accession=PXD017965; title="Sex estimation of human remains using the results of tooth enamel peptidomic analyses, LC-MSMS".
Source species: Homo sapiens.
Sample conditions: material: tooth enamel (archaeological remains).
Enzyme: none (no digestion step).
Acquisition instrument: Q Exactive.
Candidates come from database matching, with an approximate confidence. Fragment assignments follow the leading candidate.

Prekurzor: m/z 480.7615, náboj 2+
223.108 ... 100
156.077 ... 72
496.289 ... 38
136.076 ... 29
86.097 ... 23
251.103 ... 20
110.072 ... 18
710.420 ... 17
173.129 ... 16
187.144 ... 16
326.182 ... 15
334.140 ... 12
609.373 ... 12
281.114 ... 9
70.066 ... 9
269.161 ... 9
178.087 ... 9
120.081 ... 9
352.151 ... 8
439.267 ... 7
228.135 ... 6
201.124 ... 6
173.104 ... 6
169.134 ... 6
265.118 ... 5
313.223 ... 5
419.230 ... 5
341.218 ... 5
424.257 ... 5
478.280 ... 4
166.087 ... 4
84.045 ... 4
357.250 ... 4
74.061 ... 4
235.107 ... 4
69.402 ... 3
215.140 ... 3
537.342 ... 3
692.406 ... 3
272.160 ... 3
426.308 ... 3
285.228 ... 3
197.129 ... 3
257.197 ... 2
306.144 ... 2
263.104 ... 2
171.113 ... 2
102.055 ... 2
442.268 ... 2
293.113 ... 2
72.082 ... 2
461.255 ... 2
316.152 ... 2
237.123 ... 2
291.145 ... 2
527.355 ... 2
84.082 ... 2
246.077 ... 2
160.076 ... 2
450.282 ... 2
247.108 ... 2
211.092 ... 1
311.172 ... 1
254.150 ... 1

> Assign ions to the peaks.
y1 (156.08), y2 (269.16), y3 (326.18), y4 (439.27), y5 (496.29), y6 (609.37), y7 (710.42), b2 (251.10), b3 (352.15), y7-H2O (692.41), b3-H2O (334.14), a2 (223.11), int IG (171.11), int TI-CO (187.14), int TI-H2O (197.13), int TI (215.14), int GLG (228.14), int YT-CO (237.12), int YT-H2O (247.11), int TIG-H2O (254.15), int YT (265.12), int TIG (272.16), int IGLG (341.22), imm. T (74.06), imm. L/I (86.10), imm. H (110.07), imm. Y (136.08)

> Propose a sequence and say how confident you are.
SYTIGLGLH (confidence 99%)

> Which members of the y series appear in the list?
y1, y2, y3, y4, y5, y6 and y7.

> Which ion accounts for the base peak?
Peak at m/z 223.108, assigned a2: the first 2 residues (SY), charge 1+, minus CO.